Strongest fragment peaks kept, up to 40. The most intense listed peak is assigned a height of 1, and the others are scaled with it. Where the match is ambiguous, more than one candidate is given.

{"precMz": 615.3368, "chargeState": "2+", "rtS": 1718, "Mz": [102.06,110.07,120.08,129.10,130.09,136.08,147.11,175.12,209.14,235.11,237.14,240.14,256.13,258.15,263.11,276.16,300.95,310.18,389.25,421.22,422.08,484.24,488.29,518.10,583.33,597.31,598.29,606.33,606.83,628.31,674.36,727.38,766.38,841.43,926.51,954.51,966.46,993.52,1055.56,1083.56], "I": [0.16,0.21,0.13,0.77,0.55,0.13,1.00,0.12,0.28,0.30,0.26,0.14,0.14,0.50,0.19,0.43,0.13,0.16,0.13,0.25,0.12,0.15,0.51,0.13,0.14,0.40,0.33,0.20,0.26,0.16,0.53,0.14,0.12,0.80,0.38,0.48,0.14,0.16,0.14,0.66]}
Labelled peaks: 102.06 = imm. E | 129.10 = y1-H2O | 130.09 = y1-NH3 | 147.11 = y1 | 258.15 = y2-H2O | 276.16 = y2 | 389.25 = y3 | 421.22 = b7 2+ | 606.33 = parent-H2O 2+ | 606.83 = parent-H2O 2+ isotope | 628.31 = b5 | 727.38 = b6 | 841.43 = b7 | 926.51 = a8 | 954.51 = b8 | 1055.56 = a9 | 1083.56 = b9
Suggested sequence: LQDRDVNIEK [secure, 98%]
Monoisotopic mass: 1228.6412 Da
Intensity explained: 59%
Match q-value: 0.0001
Protein: GTP diphosphokinase (RAK27_05020, A0AAW9JR63)
Position in protein: 484-493
Neutral mass: 1228.659 Da

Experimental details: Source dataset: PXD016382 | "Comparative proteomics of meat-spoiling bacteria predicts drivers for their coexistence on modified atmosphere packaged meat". Recorded for this sample: material: bacterial cells; medium: meat simulation medium; time: exponential growth phase. Cleaved with trypsin. MS/MS on Q Exactive HF-X, fragmentation by HCD.